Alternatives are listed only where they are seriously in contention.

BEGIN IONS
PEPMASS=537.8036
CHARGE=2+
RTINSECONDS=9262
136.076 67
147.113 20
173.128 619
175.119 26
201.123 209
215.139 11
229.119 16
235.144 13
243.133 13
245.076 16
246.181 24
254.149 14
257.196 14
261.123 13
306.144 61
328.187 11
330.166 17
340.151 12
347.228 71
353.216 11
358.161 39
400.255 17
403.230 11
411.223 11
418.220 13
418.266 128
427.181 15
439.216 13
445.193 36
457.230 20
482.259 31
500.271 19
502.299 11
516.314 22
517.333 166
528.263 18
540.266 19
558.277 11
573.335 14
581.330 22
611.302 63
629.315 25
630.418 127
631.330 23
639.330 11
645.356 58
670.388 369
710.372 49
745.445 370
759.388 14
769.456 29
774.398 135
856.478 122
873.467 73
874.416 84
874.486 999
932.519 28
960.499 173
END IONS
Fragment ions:
y(1) +K	147.113
y(2) +V	246.181
y(3) +T	347.228
y(4) +A	418.266
y(5) +V	517.333
y(6) +I	630.418
y(7) +D	745.445
y(8) +E	874.486
b(2) +SL	201.123
b(3) +E	330.166
b(4) +D	445.193
b(5) +I	558.277
y(4)-H2O	400.255
y(8)-H2O	856.478
b(4)-H2O	427.181
b(5)-H2O	540.266
b(6)-H2O	639.330
b(7)-H2O	710.372
a(2)	173.128
int LE-CO	215.139
int DI	229.119
int LE	243.133
int ED	245.076
int DIV	328.187
int LED-H2O	340.151
int LED	358.161
int EDIV	457.230
Putative peptide: SLEDIVATVK (99%)
Modified residues: none
Formula: C47H83N11O17
Precursor mass error: -3.9 ppm
Matched intensity: 68%
Cleavages seen: 8 of 9
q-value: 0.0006
Protein: DNA-directed RNA polymerase subunit beta (rpoB, A0A0V8RY46)
Position in protein: 312-321
Observed mass: 1073.593 Da
Cleavage: one end was not made by the enzyme
Stretches of unproven order: S1-L2

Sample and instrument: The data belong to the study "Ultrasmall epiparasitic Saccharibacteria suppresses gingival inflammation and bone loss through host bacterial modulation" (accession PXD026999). In terms of species, the sample is from Schaalia odontolytica. Sample details: material: cell wall; medium: brain heart infusion (BHI) broth; time: 24 h growth; extract: mutanolysin-released cell wall proteins. Proteolysis: trypsin. Source instrument: Orbitrap Fusion.